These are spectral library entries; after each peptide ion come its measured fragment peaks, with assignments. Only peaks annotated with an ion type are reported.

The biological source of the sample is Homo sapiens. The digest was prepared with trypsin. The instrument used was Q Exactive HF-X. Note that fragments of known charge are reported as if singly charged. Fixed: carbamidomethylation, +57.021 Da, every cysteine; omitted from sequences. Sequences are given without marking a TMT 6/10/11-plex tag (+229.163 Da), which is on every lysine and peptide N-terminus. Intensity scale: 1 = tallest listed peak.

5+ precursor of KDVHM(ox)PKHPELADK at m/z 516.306
• 1903.089, 0.087 (b10)
• 1839.089, 0.380 (b10-CH4SO)
• 1676.991, 0.152 (b8)
• 1648.995, 0.209 (a8)
• 1612.992, 0.764 (b8-CH4SO)
• 1539.934, 0.163 (b7)
• 1511.934, 0.052 (a7)
• 1492.887, 0.071 (y9)
• 1475.934, 0.413 (b7-CH4SO)
• 1085.620, 0.110 (b5)
• 1021.623, 0.184 (b5-CH4SO)
• 938.586, 0.631 (b4)
• 910.590, 0.602 (a4)
• 901.522, 0.322 (y6)
• 804.470, 0.138 (y5)
• 801.526, 0.234 (b3)
• 773.530, 0.094 (a3)
• 702.457, 0.678 (b2)
• 675.426, 0.450 (y4)
• 562.341, 0.515 (y3)
• 559.435, 0.050 (a1)
• 544.330, 0.083 (y3-H2O)
• 491.304, 0.312 (y2)
• 376.277, 0.779 (y1)
• 340.188, 0.093 (internal-PEL)
• 230.171, 1.000 (cleaved tag)
• 110.072, 0.599 (imm. H)
How sure: 0.99

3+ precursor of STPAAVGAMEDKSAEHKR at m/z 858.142
• 2572.418, 1.000 (p)
• 2256.220, 0.033 (y17)
• 2155.176, 0.167 (y16)
• 2138.159, 0.029 (y16-NH3)
• 2058.123, 0.014 (y15)
• 1987.087, 0.031 (y14)
• 1916.046, 0.040 (y13)
• 1903.989, 0.030 (b15)
• 1816.978, 0.054 (y12)
• 1688.921, 0.019 (y10)
• 1557.887, 0.025 (y9)
• 1428.836, 0.046 (y8)
• 1411.813, 0.015 (y8-NH3)
• 1313.810, 0.206 (y7)
• 1296.784, 0.043 (y7-NH3)
• 1259.613, 0.065 (b11)
• 956.551, 0.024 (y6)
• 884.508, 0.015 (b8)
• 869.517, 0.015 (y5)
• 813.469, 0.015 (b7)
• 756.446, 0.033 (b6)
• 669.438, 0.074 (y3)
• 657.377, 0.042 (b5)
• 652.410, 0.011 (y3-NH3)
• 629.384, 0.013 (a5)
• 586.341, 0.036 (b4)
• 532.378, 0.014 (y2)
• 418.251, 0.134 (b2)
• 400.240, 0.022 (b2-H2O)
• 390.256, 0.065 (a2)
• 317.203, 0.107 (b1)
• 289.208, 0.032 (a1)
• 240.135, 0.022 (internal-PAA)
• 230.171, 0.226 (cleaved tag)
• 175.119, 0.116 (y1)
• 112.087, 0.011 (imm. R-NH3)
• 110.072, 0.115 (imm. H)
How sure: 0.99

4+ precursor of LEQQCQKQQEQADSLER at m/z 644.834
• 1560.821, 0.088 (y11)
• 1501.825, 0.090 (b8)
• 1473.833, 0.052 (a8)
• 1373.767, 0.234 (b7)
• 1356.738, 0.070 (b7-NH3)
• 1345.772, 0.106 (a7)
• 1075.506, 0.045 (y9)
• 947.447, 0.108 (y8)
• 818.404, 0.166 (y7)
• 801.377, 0.070 (y7-NH3)
• 728.416, 0.272 (b4)
• 711.390, 0.043 (b4-NH3)
• 700.423, 0.048 (a4)
• 690.344, 0.212 (y6)
• 619.306, 0.181 (y5)
• 614.384, 0.068 (internal-QKQ)
• 600.357, 0.409 (b3)
• 572.362, 0.058 (a3)
• 504.279, 0.390 (y4)
• 472.298, 0.395 (b2)
• 417.247, 0.091 (y3)
• 343.255, 0.267 (b1)
• 315.260, 0.065 (a1)
• 304.162, 0.087 (y2)
• 287.136, 0.068 (y2-NH3)
• 230.171, 1.000 (cleaved tag)
• 175.120, 0.641 (y1)
• 158.093, 0.071 (y1-NH3)
• 133.043, 0.161 (imm. C(cam))
• 112.087, 0.055 (imm. R-NH3)
• 102.055, 0.131 (imm. E)
• 101.071, 0.322 (imm. Q)
How sure: 0.99